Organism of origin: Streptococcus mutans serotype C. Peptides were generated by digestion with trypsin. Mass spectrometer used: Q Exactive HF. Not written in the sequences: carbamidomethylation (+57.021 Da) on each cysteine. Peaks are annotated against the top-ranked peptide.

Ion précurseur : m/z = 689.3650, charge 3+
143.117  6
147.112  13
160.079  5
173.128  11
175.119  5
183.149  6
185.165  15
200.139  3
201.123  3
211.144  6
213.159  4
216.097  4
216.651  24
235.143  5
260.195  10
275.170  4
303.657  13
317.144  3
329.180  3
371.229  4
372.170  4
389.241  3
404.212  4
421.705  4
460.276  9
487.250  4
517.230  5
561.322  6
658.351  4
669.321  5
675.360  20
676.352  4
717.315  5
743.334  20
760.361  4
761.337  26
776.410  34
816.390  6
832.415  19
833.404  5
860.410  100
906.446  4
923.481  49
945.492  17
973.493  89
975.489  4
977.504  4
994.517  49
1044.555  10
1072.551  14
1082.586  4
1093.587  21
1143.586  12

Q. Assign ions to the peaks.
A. 147.112 (y1), 260.195 (y2), 389.241 (y3), 460.276 (y4), 561.322 (y5), 675.360 (y6), 776.410 (y7), 923.481 (y8), 994.517 (y9), 1093.587 (y10), 761.337 (b7), 860.410 (b8), 973.493 (b9), 487.250 (b9++), 1072.551 (b10), 1143.586 (b11), 371.229 (y3-H2O), 329.180 (y6-H2O++), 906.446 (y8-NH3), 977.504 (y9-NH3), 945.492 (y17-H2O++), 743.334 (b7-H2O), 372.170 (b7-H2O++), 421.705 (b8-H2O++), 832.415 (a8), 173.128 (internal-TV-CO), 185.165 (internal-VI-CO), 201.123 (internal-TV), 213.159 (internal-VI), 216.097 (internal-TN), 317.144 (internal-TNT)

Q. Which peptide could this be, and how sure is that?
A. SADRETTVIVAFTNTAELK
Assignment confidence: 99%

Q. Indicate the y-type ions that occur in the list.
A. y1, y2, y3, y4, y5, y6, y7, y8, y9 and y10.

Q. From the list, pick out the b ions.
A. b7, b8, b9, b10 and b11.

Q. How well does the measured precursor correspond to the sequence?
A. The mass error is +1.9 ppm, as the calculated m/z is 689.3637.